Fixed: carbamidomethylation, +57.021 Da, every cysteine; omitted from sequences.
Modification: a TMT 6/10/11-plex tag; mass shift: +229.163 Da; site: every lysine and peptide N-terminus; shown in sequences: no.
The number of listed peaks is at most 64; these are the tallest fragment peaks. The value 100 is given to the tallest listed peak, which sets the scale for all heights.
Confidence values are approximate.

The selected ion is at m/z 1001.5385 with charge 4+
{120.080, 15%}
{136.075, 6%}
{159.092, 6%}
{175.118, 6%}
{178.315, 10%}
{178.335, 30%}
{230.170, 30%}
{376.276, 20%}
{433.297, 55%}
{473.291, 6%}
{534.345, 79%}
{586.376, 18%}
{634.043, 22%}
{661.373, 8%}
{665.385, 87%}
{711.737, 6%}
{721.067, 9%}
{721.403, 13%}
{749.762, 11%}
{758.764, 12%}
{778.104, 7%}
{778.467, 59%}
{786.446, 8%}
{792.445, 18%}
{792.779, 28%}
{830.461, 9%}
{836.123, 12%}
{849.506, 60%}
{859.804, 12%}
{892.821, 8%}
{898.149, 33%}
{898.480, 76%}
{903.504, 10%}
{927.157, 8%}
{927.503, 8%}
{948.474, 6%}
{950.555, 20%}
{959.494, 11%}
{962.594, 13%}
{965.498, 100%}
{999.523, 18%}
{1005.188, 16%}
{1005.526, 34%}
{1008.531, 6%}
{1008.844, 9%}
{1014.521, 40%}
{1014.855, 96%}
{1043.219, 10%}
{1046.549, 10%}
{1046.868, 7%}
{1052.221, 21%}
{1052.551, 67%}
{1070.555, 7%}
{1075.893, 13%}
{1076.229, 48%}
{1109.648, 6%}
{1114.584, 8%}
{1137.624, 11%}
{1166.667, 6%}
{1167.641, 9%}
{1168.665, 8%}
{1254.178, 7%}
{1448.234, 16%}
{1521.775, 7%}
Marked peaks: 376.276 is y1, 433.297 is y2, 534.345 is y3, 665.385 is y4, 778.467 is y5, 849.506 is y6, 962.594 is y7, 1109.648 is y8, 473.291 is b3, 586.376 is b4, 999.523 is b8, 950.555 is b12²⁺, 634.043 is b12³⁺, 721.067 is b14³⁺, 758.764 is b15³⁺, 792.445 is b16³⁺, 836.123 is b17³⁺, 859.804 is b18³⁺, 898.149 is b19³⁺, 927.157 is b20³⁺, 965.498 is b21³⁺, 1014.521 is b22³⁺, 1052.221 is b23³⁺, 1075.893 is b24³⁺, 120.080 is imm. F, 230.170 is intact tag, 721.403 is b14³⁺+i, 792.779 is b16³⁺+i, 898.480 is b19³⁺+i, 1014.855 is b22³⁺+i, 1052.551 is b23³⁺+i, 1076.229 is b24³⁺+i
Best hit: GSVLPNSDKKADCTITMADSDFLALMTGK
How sure: near certain, 99%
Not ruled out: none
Chemical formula: C162[13C]16H296N38[15N]4O54S3
Precursor error: -1.0 ppm
Share of listed intensity explained: 78%
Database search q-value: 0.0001
Source protein: Sterol carrier protein 2 (SCP2, P22307)
Location: 483-511
Taxon: Homo sapiens
Order taken from the database: G1-V3, P5-D8, K9-D12, C13-T14

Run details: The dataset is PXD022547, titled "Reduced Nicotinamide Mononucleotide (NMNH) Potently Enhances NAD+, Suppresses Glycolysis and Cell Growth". Taxonomy: Homo sapiens. The sample: material: cultured cells. The protein sample was treated with trypsin for digestion. The instrument was Orbitrap Fusion Lumos, and the fragmentation method was HCD.